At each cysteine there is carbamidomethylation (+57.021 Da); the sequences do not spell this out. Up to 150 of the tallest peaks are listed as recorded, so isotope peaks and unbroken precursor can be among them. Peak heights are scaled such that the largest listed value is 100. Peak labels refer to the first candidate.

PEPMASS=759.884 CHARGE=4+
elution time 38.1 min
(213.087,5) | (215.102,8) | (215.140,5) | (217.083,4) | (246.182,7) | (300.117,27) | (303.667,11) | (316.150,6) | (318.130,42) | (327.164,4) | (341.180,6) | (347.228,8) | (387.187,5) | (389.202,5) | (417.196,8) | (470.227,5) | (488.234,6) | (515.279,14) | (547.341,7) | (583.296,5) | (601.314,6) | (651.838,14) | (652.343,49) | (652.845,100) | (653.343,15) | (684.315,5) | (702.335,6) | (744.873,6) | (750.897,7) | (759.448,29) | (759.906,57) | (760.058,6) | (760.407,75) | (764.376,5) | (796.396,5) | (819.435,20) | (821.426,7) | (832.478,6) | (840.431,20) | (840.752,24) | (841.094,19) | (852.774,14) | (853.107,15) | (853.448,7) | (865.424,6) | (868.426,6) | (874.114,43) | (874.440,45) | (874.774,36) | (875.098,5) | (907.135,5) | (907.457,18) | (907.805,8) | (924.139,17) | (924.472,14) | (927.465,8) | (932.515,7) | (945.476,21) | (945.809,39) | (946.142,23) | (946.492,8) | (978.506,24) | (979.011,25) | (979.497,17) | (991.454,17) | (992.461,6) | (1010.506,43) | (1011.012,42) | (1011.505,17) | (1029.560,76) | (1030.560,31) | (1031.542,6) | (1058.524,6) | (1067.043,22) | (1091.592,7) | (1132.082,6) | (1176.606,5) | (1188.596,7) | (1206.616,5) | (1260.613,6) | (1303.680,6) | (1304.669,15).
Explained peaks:
- 246.182: y2
- 347.228: y3
- 547.341: y5
- 932.515: y9
- 1029.560: y10
- 515.279: y10++
- 1176.606: y11
- 840.431: y15++
- 1010.506: y18++
- 1067.043: y19++
- 821.426: y22+++
- 874.114: y24+++
- 907.135: y25+++
- 945.476: y26+++
- 318.130: b3
- 417.196: b4
- 702.335: b19+++
- 978.506: y18-CH4SO++
- 1058.524: y19-NH3++
- 300.117: b3-H2O
- 389.202: a4
- 215.102: int. DV
- 215.140: int. IT
- 217.083: int. TD
- 316.150: int. TDV
- 341.180: int. PKD
- 387.187: int. GSIE
- 945.809: y26+++ iso1
- 946.142: y26+++ iso2
- 979.011: y18-CH4SO++ iso1
- 1011.012: y18++ iso1
- 1011.505: y18++ iso2
- 1030.560: y10 iso1
Candidate: TTDVTGSIELPKDKEM(ox)VM(ox)PGDNVSITVK - fairly confident
PTMs: oxidation on M16 and oxidation on M18; Share of listed intensity explained: 44%; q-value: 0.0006; Order taken from the database: T5-G6, S7-E9, P11-D13, K14-V17, G20-V23, S24-I25, V27-K28

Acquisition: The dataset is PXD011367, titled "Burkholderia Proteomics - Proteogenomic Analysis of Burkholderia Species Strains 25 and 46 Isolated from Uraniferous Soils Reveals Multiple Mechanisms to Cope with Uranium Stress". The sample analysed here came from Burkholderia sp. H5.7(2011). Conditions of this sample: strain: SRS-46; genome: SAMN08567954; material: cells; treatment: uranyl nitrate; dose: 1000 µM uranium; time: 1 day; medium: 4 M medium with 0.04% yeast extract. The proteins were cleaved with trypsin. The instrument used was Q Exactive.